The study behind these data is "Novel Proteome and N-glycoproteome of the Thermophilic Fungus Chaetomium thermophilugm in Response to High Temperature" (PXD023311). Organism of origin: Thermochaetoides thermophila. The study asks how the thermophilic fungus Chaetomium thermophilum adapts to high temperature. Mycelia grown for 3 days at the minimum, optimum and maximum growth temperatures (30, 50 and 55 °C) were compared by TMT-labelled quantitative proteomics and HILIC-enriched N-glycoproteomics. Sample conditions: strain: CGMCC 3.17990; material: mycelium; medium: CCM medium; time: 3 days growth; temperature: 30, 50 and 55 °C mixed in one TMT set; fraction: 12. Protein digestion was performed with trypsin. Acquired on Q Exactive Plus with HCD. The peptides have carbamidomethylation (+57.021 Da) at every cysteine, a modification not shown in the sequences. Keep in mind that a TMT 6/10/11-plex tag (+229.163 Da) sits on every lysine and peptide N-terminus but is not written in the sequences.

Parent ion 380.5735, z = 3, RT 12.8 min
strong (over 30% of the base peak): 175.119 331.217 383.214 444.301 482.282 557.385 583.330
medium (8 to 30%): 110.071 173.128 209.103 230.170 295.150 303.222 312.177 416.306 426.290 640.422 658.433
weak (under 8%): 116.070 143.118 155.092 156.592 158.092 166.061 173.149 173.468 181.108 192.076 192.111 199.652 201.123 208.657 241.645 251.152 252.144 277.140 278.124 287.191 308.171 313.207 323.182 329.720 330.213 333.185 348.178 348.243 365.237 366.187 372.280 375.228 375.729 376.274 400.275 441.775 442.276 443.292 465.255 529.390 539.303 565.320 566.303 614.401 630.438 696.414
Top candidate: TIITVAHR [confident, 99%]
Elemental formula: C48[13C]4H91N14[15N]O13
Monoisotopic mass: 1138.7025 Da
Error: -3.4 ppm
Cleavages seen: 7 of 7
Protein's organism: Chaetomium thermophilum
Observed mass: 1138.699 Da
Fragment assignments: 110.071 [immonium H], 156.592 [y2++], 158.092 [y1-NH3], 173.128 [int(TV-CO)], 175.119 [y1], 181.108 [int(AH-CO)], 192.111 [y3++], 201.123 [int(TV)], 209.103 [int(AH)], 230.170 [intact tag], 241.645 [y4++], 295.150 [y2-NH3], 303.222 [a1], 308.171 [int(VAH)], 312.177 [y2], 331.217 [b1], 366.187 [y3-NH3], 383.214 [y3], 416.306 [a2], 426.290 [b2-H2O], 444.301 [b2], 465.255 [y4-NH3], 482.282 [y4], 529.390 [a3], 557.385 [b3], 565.320 [y5-H2O], 566.303 [y5-NH3], 583.330 [y5], 630.438 [a4], 640.422 [b4-H2O], 658.433 [b4], 696.414 [y6]